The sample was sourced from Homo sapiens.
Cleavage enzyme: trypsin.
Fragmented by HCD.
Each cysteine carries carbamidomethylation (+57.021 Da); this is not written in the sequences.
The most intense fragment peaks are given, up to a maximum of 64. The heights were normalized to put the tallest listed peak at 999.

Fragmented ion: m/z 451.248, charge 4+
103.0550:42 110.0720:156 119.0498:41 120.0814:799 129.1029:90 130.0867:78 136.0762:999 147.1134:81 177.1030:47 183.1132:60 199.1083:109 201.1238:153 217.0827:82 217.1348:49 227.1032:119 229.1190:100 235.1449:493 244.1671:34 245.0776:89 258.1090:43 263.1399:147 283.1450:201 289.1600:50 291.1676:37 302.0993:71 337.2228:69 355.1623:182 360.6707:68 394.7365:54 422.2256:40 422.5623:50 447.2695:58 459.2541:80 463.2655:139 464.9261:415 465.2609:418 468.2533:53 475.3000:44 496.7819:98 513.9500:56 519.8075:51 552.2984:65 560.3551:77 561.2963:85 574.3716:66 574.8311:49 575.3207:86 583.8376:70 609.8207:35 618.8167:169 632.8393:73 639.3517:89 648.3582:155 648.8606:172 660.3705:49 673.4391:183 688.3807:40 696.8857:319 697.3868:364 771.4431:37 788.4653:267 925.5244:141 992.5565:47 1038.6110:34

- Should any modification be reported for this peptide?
  None to report.

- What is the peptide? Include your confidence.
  {"VYFPEQIHDVVRATK": "firm"}

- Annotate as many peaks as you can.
  110.0720 -> immonium H; 120.0814 -> immonium F; 129.1029 -> y1-H2O; 130.0867 -> y1-NH3; 136.0762 -> immonium Y; 147.1134 -> y1; 199.1083 -> internal PE-CO; 227.1032 -> internal PE; 235.1449 -> a2; 258.1090 -> internal EQ; 263.1399 -> b2; 337.2228 -> y6²⁺; 355.1623 -> internal PEQ; 394.7365 -> y7²⁺; 463.2655 -> y8²⁺; 464.9261 -> y12³⁺; 465.2609 -> y12³⁺ 13C; 475.3000 -> y4; 513.9500 -> y13³⁺; 519.8075 -> y9²⁺; 574.3716 -> y5; 574.8311 -> y10-H2O²⁺; 575.3207 -> y10-NH3²⁺; 583.8376 -> y10²⁺; 639.3517 -> y11-H2O²⁺; 648.3582 -> y11²⁺; 648.8606 -> y11²⁺ 13C; 673.4391 -> y6; 696.8857 -> y12²⁺; 697.3868 -> y12²⁺ 13C; 771.4431 -> y7-NH3; 788.4653 -> y7; 925.5244 -> y8; 1038.6110 -> y9

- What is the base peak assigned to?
  Identity of m/z 136.0762: immonium Y - the immonium ion of tyrosine.

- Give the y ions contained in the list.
  y1, y4, y5, y6, y7, y8, y9, y10, y11, y12 and y13.